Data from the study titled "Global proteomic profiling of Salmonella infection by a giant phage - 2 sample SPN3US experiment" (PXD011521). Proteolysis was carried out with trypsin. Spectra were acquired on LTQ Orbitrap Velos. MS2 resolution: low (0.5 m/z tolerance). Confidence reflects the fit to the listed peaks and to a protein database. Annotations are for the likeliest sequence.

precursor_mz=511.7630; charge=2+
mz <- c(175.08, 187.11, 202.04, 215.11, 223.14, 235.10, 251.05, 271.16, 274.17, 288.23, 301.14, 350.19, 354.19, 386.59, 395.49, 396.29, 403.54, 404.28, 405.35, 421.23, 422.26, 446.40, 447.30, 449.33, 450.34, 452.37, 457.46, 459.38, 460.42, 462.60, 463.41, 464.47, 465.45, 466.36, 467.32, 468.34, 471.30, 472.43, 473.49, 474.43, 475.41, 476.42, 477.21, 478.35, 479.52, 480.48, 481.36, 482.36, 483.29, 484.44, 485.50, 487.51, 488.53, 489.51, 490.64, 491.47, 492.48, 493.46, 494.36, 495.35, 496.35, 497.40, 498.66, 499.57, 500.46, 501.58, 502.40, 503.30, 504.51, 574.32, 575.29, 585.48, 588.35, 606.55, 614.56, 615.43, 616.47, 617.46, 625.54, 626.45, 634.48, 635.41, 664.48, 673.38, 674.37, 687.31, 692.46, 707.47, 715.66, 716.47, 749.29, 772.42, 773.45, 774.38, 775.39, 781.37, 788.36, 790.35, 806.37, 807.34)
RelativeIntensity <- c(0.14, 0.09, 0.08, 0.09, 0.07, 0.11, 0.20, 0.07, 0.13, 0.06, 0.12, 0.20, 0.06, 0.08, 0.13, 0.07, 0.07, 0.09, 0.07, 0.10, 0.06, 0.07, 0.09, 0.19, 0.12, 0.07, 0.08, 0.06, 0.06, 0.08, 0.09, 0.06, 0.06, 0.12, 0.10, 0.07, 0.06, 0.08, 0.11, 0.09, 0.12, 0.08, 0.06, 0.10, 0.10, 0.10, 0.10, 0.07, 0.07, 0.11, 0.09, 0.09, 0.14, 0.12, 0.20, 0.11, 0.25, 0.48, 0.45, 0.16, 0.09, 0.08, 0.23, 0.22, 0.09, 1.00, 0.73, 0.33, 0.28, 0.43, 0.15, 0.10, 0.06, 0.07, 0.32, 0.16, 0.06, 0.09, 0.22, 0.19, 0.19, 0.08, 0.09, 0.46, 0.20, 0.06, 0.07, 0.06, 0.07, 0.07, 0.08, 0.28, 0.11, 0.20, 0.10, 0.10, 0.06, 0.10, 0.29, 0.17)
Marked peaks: 175.08 is y1; 274.17 is y2; 574.32 is y5; 673.38 is y6; 772.42 is y7; 251.05 is b2; 350.19 is b3; 449.33 is b4; 749.29 is b7; 223.14 is a2; 575.29 is y5 M+1; 674.37 is y6 M+1; 773.45 is y7 M+1
First choice: YSVVANDVR 0.99
Mods: none
Theoretical neutral mass: 1021.5193 Da
Error: -7.6 ppm
Cleavages seen: 5 of 8
Neutral mass: 1021.511 Da